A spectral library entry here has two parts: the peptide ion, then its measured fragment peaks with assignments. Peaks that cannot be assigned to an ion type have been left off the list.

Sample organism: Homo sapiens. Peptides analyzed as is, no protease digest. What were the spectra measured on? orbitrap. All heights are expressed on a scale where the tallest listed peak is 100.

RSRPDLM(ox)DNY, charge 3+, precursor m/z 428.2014
136.076 100 imm Y
182.082 14 y1
551.259 4 b9++
595.299 7 b5-NH3
612.322 39 b5
708.381 5 b6-NH3
725.406 23 b6
808.443 7 b7-CH4SO
872.440 24 b7
923.472 35 b8-CH4SO
987.470 30 b8
1282.587 17 prec
Confidence: secure, 99%

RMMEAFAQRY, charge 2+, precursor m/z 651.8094
112.087 2 imm R-NH3
120.081 2 imm F
136.076 4 imm Y
182.082 2 y1
321.156 3 y2-NH3
548.233 3 b4
561.273 2 b9++
619.267 2 b5
738.340 1 a6
755.385 3 y6
766.338 4 b6
837.382 4 b7
965.433 3 b8
1015.471 2 y8
1104.506 1 b9-NH3
1146.507 4 y9
1302.610 100 prec
Confidence: secure, 99%

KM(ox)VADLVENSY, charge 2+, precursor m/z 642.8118
102.056 39 imm E
136.076 75 imm Y
174.087 11 int(NS-CO)
182.081 88 y1
202.083 38 int(NS)
212.142 7 b2-CH4SO
226.084 23 int(EN-H2O)
229.119 7 int(DL)
244.094 13 int(EN)
251.104 24 y2-H2O
269.113 58 y2
365.147 20 y3-H2O
366.130 17 y3-NH3
375.208 11 b3
399.223 8 int(VADL)
543.264 8 b5-H2O
561.270 21 b5
610.358 7 b6-CH4SO
674.355 84 b6
709.425 41 b7-CH4SO
745.427 8 a7
773.427 100 b7
838.468 16 b8-CH4SO
902.474 32 b8
1284.611 15 prec
Confidence: secure, 99%